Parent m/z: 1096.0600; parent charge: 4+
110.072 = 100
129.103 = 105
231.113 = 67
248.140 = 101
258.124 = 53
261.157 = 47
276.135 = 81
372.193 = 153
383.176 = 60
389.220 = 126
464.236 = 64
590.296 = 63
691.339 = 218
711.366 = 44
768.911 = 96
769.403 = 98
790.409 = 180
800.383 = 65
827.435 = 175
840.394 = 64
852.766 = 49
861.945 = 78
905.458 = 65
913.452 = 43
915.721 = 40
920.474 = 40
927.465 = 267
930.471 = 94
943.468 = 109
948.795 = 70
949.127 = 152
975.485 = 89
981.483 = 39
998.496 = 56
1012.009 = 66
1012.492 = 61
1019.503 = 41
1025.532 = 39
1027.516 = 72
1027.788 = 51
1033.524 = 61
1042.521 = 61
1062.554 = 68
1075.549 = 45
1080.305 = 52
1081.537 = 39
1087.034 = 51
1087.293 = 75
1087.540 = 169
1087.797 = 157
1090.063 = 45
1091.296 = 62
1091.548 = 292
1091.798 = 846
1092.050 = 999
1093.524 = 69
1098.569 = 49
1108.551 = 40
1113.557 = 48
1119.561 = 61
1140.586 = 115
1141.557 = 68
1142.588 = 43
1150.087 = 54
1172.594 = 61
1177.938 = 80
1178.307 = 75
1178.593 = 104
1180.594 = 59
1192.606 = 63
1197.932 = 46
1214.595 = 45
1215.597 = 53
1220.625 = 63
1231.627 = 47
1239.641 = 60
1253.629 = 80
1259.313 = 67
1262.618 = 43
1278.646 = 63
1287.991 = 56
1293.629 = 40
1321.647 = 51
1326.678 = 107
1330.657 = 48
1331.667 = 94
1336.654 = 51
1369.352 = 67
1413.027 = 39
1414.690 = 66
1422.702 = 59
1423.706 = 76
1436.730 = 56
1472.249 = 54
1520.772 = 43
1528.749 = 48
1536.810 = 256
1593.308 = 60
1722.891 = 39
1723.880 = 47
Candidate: QFLMSDKPLHLEASLDKEIYYHGEPISVNVHVTNNTNK
Confidence: 0.99
PTMs: none
Molecular formula: C195H302N52O61S
Calculated mass: 4380.1849 Da
Precursor error: +5.9 ppm
Protein's organism: Homo sapiens
Observed mass: 4380.211 Da
Residues the ladder does not order: Q1-F2, S5-D6, P8-D16, G23-E24, N29-V30, N34-T36, N37-K38
Interpreted peaks: 110.072 is H immonium, 129.103 is y1-18, 248.140 is a2, 258.124 is b2-18, 261.157 is y2, 276.135 is b2, 372.193 is b3-17, 389.220 is b3, 464.236 is y8^2, 590.296 is y5, 691.339 is y6, 711.366 is b12-18^2, 768.911 is y14^2, 790.409 is y7, 852.766 is y22^3, 861.945 is y16^2, 913.452 is b16^2, 927.465 is y8, 930.471 is y17^2, 949.127 is b24^3, 981.483 is b25^3, 1012.009 is y18^2, 1033.524 is b18-17^2, 1042.521 is b9-18, 1090.063 is b19-17^2, 1091.548 is prec-18^4, 1091.798 is prec-17^4, 1092.050 is prec-17^4 13C, 1093.524 is y19^2, 1098.569 is b19^2, 1140.586 is y10, 1141.557 is y20-17^2, 1150.087 is y20^2, 1177.938 is y31^3, 1180.594 is b10-17, 1197.932 is b31^3, 1214.595 is y21^2, 1220.625 is y32^3, 1239.641 is y11, 1278.646 is y22^2, 1287.991 is y34^3, 1321.647 is b22-17^2, 1326.678 is y12, 1331.667 is y35^3, 1369.352 is y36^3, 1414.690 is b24-17^2, 1422.702 is b12-17, 1423.706 is b12-17 13C, 1536.810 is y14, 1722.891 is y16, 1723.880 is y16 13C

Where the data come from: Origin (species): Homo sapiens. Enzyme: trypsin. Fragment ions were generated by HCD.